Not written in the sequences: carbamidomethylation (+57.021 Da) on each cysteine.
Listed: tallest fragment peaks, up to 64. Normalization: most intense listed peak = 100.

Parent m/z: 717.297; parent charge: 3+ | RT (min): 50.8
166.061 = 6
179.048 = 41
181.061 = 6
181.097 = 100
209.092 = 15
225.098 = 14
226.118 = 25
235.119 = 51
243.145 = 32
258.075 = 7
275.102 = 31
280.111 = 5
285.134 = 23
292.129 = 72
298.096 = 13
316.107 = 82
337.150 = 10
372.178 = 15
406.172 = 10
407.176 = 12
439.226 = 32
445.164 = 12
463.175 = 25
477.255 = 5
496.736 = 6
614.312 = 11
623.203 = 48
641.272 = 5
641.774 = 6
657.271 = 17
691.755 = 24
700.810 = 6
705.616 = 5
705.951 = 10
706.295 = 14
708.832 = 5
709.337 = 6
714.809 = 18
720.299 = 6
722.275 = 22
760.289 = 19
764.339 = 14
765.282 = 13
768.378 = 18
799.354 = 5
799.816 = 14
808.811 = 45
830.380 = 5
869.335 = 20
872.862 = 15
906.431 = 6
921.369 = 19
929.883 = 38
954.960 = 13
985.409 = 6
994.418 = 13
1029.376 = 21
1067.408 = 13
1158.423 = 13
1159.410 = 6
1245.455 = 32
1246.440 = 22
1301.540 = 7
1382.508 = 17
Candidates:
  YQNKPHHSECFVCFHC (confident, 99%)
Share of listed intensity explained: 70%
Cleavages seen: 14 of 15
Cleavage: one end was not made by the enzyme
Order not fixed by the main ion series: Y1-Q2
Peak labels: y1 at 179.05 | int HS at 225.10 | int PH at 235.12 | int NK at 243.15 | b2-NH3 at 275.10 | int FH at 285.13 | b2 at 292.13 | y2-H2O at 298.10 | y2 at 316.11 | int PHH at 372.18 | b3 at 406.17 | int CFV at 407.18 | y3-H2O at 445.16 | y3 at 463.18 | int NKPH at 477.26 | b8²⁺ at 496.74 | y4 at 623.20 | b10²⁺ at 641.27 | b10²⁺ 13C at 641.77 | y10²⁺ at 691.76 | b11-NH3²⁺ at 706.30 | b11²⁺ at 714.81 | y5 at 722.28 | y11²⁺ at 760.29 | b12²⁺ at 764.34 | b6 at 768.38 | y12-H2O²⁺ at 799.82 | y12²⁺ at 808.81 | y6 at 869.34 | y13²⁺ at 872.86 | y14-NH3²⁺ at 921.37 | y14²⁺ at 929.88 | y15-NH3²⁺ at 985.41 | y7 at 1029.38 | y8 at 1158.42 | y9 at 1245.46 | y10 at 1382.51

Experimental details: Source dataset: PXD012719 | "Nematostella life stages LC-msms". Material from Nematostella vectensis was analysed. Cleavage enzyme: trypsin. For these measurements the instrument was Q Exactive and fragmentation was done by HCD.